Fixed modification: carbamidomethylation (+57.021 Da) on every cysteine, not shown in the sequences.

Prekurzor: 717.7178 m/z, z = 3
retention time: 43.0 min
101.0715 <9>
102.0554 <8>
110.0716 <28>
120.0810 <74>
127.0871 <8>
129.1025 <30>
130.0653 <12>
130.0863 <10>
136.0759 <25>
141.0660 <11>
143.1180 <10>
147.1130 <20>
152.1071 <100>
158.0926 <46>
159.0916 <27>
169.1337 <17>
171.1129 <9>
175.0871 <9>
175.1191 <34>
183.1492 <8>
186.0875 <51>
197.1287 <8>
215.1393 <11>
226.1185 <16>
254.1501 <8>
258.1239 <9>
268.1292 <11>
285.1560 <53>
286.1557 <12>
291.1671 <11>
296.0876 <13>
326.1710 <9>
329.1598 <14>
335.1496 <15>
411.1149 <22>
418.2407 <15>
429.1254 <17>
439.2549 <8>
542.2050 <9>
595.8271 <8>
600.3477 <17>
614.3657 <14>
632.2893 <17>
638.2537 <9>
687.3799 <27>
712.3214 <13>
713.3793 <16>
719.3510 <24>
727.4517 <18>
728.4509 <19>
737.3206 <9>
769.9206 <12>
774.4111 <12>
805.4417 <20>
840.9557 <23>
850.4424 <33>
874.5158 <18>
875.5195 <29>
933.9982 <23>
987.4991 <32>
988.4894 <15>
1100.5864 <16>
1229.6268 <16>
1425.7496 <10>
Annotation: immonium E = 102.0554, immonium H = 110.0716, immonium Y = 136.0759, internal-AV-CO = 143.1180, a2 = 158.0926, immonium W = 159.0916, internal-AV = 171.1129, y1 = 175.1191, b2 = 186.0875, internal-WA = 258.1239, b3-NH3 = 268.1292, b3 = 285.1560, internal-VW = 286.1557, internal-K(cr)E = 326.1710, internal-WAA = 329.1598, internal-IK(cr)E = 439.2549, y6 = 600.3477, y7 = 687.3799, y12²⁺ = 713.3793, y13²⁺ = 769.9206, y14²⁺ = 805.4417, y15²⁺ = 840.9557, y8 = 850.4424, y16²⁺ = 933.9982, y9 = 987.4991, y10 = 1100.5864, y11 = 1229.6268, y12 = 1425.7496
Best candidate: NAVWAAIK(cr)ELHYSPSAVAR
ID confidence: 99%
Other possibilities: none close
Bonds covered: 13 of 18 | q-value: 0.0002

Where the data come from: Taxonomy: Escherichia coli. The study asks whether lysine crotonylation occurs in Escherichia coli and how the crotonyltransferase YjgM affects polymyxin resistance through crotonylation of PmrA. Crotonylated peptides were enriched from whole-cell protein digests and analysed by LC-MS/MS. Only one wild-type run is deposited here. Digestion was done with trypsin. Run on Q Exactive, fragmented with HCD.